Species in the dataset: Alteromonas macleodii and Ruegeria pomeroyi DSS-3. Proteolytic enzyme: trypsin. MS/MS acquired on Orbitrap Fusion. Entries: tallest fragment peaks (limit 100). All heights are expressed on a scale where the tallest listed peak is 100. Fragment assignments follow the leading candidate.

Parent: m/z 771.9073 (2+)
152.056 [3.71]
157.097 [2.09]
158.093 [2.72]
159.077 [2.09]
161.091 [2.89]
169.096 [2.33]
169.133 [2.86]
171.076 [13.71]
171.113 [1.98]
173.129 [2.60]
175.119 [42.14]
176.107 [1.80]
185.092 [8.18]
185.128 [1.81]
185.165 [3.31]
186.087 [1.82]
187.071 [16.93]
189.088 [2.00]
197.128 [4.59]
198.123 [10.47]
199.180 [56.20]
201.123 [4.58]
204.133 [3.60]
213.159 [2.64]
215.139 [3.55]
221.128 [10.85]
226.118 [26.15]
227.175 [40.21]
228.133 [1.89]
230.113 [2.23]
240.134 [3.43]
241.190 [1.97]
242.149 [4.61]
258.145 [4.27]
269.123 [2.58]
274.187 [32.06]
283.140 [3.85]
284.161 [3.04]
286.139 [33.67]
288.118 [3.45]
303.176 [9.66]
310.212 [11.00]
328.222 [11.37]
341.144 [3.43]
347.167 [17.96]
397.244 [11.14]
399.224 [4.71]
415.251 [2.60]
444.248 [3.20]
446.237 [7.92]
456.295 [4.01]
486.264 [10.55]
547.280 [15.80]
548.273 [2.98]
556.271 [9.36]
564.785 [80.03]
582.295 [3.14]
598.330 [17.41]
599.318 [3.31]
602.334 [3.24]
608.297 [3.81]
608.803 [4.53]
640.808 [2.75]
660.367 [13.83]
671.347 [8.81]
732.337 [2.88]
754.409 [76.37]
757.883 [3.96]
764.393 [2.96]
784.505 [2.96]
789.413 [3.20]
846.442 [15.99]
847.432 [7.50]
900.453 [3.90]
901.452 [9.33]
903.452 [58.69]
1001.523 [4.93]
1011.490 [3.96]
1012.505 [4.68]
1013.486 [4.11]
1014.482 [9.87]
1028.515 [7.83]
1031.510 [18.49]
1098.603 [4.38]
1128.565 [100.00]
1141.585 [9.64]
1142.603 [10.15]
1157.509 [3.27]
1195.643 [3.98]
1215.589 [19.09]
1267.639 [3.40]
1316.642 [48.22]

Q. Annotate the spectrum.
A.
175.119  y1 +R
347.167  y3 +GD
446.237  y4 +V
547.280  y5 +T
660.367  y6 +I
789.413  y7 +E
903.452  y9 +GG
1031.510  y10 +Q
1128.565  y11 +P
564.785  y11++
1215.589  y12 +S
608.297  y12++
1316.642  y13 +T
227.175  b2 +LI
328.222  b3 +T
415.251  b4 +S
754.409  b8
158.093  y1-NH3
1014.482  y10-NH3
556.271  y11-NH3++
310.212  b3-H2O
397.244  b4-H2O
199.180  a2
157.097  internal-VG
161.091  internal-TS-CO
171.076  internal-TS-H2O
173.129  internal-TV-CO
185.092  internal-SP
186.087  internal-QG
189.088  internal-TS
197.128  internal-IT-H2O
198.123  internal-PQ-CO
201.123  internal-TV
215.139  internal-IT
226.118  internal-PQ
240.134  internal-TVG-H2O
258.145  internal-TVG
283.140  internal-PQG
608.803  y12++ M+1

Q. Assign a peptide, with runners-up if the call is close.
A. LITSPQGGEITVGDR
Chance of being right: 99%
Another precursor seems to contribute: DAVLLQQTGQPDVR, charge 2, m/z 770.41; its peaks: b2 187.071, y2 274.187, b3 286.139, b4 399.224, y4 486.264, y6 671.347, y8 900.453, y9 1028.515